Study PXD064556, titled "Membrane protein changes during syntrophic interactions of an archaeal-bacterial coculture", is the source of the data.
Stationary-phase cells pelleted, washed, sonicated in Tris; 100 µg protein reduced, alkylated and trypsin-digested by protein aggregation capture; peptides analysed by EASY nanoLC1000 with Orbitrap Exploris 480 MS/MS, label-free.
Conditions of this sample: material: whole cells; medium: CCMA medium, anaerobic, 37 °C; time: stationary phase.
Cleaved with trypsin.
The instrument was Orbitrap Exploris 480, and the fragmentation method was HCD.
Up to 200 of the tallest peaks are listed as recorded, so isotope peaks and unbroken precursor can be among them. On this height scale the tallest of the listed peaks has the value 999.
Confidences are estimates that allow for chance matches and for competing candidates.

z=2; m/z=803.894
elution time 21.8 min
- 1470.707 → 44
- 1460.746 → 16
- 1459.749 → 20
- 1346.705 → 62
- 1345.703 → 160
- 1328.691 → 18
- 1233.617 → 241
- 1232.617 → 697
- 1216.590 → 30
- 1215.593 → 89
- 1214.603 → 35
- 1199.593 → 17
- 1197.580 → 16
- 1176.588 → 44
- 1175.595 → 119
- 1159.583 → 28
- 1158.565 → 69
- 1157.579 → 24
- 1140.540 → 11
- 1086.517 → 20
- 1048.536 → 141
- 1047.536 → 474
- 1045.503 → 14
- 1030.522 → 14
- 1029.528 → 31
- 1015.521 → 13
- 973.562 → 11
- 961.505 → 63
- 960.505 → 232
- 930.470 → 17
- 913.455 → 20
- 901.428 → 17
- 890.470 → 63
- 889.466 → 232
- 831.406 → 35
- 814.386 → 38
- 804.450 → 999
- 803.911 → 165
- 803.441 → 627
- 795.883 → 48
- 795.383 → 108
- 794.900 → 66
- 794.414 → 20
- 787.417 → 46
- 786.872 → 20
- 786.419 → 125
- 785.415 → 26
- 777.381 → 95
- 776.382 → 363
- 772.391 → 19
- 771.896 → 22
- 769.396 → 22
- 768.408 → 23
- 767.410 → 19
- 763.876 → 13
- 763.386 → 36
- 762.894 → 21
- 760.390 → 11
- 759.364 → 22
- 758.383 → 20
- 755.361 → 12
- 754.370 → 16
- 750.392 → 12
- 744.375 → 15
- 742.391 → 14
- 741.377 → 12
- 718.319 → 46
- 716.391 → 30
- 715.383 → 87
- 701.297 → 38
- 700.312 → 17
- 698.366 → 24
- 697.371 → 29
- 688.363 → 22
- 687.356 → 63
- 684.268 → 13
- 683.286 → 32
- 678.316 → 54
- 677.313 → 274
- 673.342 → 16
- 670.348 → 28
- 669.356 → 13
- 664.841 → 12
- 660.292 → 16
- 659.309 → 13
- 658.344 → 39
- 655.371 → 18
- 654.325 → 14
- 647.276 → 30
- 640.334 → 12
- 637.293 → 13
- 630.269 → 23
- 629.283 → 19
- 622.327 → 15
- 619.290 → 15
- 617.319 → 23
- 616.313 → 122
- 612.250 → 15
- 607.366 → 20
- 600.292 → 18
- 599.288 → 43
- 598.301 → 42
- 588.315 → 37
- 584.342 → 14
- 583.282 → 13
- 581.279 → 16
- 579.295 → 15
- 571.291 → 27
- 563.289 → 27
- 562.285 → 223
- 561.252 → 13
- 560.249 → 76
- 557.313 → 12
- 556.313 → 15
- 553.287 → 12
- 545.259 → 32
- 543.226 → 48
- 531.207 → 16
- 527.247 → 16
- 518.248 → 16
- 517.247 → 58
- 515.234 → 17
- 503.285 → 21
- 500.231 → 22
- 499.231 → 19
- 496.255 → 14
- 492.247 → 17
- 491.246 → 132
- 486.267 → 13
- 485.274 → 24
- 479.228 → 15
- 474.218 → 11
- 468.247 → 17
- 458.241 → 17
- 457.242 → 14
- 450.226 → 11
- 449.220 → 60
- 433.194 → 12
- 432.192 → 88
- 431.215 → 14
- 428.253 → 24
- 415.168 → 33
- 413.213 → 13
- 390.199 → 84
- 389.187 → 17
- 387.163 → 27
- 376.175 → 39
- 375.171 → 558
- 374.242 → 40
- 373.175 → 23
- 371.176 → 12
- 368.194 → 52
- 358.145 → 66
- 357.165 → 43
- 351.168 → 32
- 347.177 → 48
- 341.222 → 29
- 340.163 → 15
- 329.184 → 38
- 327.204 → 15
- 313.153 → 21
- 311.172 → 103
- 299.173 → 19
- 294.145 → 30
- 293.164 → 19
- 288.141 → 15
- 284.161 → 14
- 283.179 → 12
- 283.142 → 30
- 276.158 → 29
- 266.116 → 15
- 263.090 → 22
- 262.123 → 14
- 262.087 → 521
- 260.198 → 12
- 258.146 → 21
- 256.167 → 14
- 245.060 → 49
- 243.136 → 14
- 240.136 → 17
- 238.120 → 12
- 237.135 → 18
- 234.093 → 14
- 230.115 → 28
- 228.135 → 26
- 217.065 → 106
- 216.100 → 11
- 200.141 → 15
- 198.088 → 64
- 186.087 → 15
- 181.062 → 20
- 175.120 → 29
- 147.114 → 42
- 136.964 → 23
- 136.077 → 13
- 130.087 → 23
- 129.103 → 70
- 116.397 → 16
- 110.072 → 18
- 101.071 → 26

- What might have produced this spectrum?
  M(+15.99)NLGQSAIVDATNEK
Est. probability: 99%
Alternative assignments: none

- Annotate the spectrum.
  immonium Q = 101.071, y1-H2O = 129.103, y1-NH3 = 130.087, y1 = 147.114, int(GQ) = 186.087, b2-CH4SO = 198.088, int(NL-CO) = 200.141, int(QS) = 216.100, int(NL) = 228.135, a2 = 234.093, b2-NH3 = 245.060, y2-H2O = 258.146, b2 = 262.087, b2 iso1 = 263.090, y2 = 276.158, int(LGQ) = 299.173, b3-CH4SO = 311.172, a3 = 347.177, b3-H2O = 357.165, b3-NH3 = 358.145, b4-CH4SO = 368.194, y3-NH3 = 373.175, b3 = 375.171, b3 iso1 = 376.175, y3 = 390.199, int(NLGQ) = 413.213, b4-NH3 = 415.168, b4 = 432.192, b4 iso1 = 433.194, y4-NH3 = 474.218, y4 = 491.246, y4 iso1 = 492.247, b5-CH4SO = 496.255, b5-NH3 = 543.226, y5-NH3 = 545.259, b5 = 560.249, b5 iso1 = 561.252, y5 = 562.285, y5 iso1 = 563.289, y11-H2O(2+) = 579.295, b6-CH4SO = 583.282, b7-CH4SO = 654.325, y6-NH3 = 660.292, y13-NH3(2+) = 664.841, y6 = 677.313, y6 iso1 = 678.316, b7-H2O = 700.312, b7-NH3 = 701.297, b7 = 718.319, b8-CH4SO = 767.410, parent-CH4SO(2+) = 771.896, parent-CH4SO(2+) iso1 = 772.391, y7 = 776.382, y7 iso1 = 777.381, parent-NH3(2+) = 795.383, parent-NH3(2+) iso1 = 795.883, b8-NH3 = 814.386, b8 = 831.406, y8 = 889.466, y8 iso1 = 890.470, b9-NH3 = 913.455, b9 = 930.470, y9 = 960.505, y9 iso1 = 961.505, y10-H2O = 1029.528, b10 = 1045.503, y10 = 1047.536, y10 iso1 = 1048.536, y11-H2O = 1157.579, y11-NH3 = 1158.565, y11 = 1175.595, y12-H2O = 1214.603, y12-NH3 = 1215.593, y12-NH3 iso1 = 1216.590, y12 = 1232.617, y12 iso1 = 1233.617, y13 = 1345.703, y13 iso1 = 1346.705, y14 = 1459.749, y14 iso1 = 1460.746

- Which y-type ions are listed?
  y1, y2, y3, y4, y5, y6, y7, y8, y9, y10, y11, y12, y13 and y14.

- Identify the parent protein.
  Large ribosomal subunit protein bL35 (rpmI, Q728R7, Nitratidesulfovibrio vulgaris), residues 42 to 56.